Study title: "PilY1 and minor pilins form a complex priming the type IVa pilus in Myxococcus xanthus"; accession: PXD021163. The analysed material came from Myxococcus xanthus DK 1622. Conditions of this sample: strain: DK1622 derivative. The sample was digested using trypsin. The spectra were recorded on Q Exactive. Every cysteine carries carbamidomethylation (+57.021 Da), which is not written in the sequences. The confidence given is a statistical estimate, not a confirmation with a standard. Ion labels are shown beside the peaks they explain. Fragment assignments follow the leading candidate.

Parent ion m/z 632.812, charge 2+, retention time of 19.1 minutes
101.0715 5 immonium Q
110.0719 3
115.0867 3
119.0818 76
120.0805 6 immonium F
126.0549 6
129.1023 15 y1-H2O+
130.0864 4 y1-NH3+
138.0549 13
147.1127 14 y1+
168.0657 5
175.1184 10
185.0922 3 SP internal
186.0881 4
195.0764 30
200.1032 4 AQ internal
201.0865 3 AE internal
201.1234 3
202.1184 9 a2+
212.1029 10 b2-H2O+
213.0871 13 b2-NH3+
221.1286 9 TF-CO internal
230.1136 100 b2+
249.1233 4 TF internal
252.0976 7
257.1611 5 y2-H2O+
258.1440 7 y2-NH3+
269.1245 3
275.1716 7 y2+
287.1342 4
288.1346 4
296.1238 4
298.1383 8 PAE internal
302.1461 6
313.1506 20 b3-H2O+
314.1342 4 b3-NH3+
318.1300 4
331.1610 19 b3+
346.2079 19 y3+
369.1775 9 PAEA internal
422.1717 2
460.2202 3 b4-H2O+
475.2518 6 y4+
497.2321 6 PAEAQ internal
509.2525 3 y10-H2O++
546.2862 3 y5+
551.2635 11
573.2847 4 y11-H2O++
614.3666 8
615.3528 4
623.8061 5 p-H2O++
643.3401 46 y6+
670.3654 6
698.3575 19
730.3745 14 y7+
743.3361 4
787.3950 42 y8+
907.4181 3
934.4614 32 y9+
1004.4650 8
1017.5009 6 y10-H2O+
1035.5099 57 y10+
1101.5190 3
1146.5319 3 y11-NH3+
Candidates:
1. TQTFGSPAEAQK (prob. 99%)
Mods: none | Molecular formula: C54H85N15O20 | Bond coverage: 10 of 11 | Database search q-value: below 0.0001 | Protein's organism: Myxococcus xanthus | Measured neutral mass: 1263.609 Da